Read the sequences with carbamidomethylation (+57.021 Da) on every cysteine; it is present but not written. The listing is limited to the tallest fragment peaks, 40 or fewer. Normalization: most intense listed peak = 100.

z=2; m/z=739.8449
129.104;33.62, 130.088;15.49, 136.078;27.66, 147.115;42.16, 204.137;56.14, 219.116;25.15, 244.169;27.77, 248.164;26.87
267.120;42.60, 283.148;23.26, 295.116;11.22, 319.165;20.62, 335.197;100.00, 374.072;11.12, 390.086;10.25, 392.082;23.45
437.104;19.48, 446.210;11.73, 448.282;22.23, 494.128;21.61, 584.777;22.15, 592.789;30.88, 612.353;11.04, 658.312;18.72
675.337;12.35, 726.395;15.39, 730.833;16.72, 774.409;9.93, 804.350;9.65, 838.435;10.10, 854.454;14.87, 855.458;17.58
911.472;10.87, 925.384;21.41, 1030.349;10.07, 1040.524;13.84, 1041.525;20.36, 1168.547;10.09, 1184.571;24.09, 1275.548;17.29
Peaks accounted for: 129.104 y1-H2O | 130.088 y1-NH3 | 136.078 Imm-Y | 147.115 y1 | 204.137 y2 | 267.120 a2 | 295.116 b2 | 319.165 y3 | 592.789 y11(2+) | 658.312 y12(2+) | 675.337 y6 | 730.833 precursor-H2O(2+) | 774.409 y7 | 804.350 b7 | 911.472 y8 | 1184.571 y11 | 1275.548 b11
Plausible peptides: {"YMGTDHVENIDGK": 0.99}
Formula: C62H95N17O23S; Theoretical neutral mass: 1477.6507 Da; Mass error: +16.6 ppm; Explained intensity: 45%; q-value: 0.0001; Protein: Chaperone protein DnaK (dnaK, A0A1D2KP24); Measured neutral mass: 1477.675 Da; Residues whose order the peaks leave open: G3-D5, E8-I10

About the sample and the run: Conditions of this sample: material: bacterial cells; medium: meat simulation medium; time: exponential growth phase. The protein sample was treated with trypsin for digestion. Instrument and fragmentation method: Q Exactive HF-X, HCD.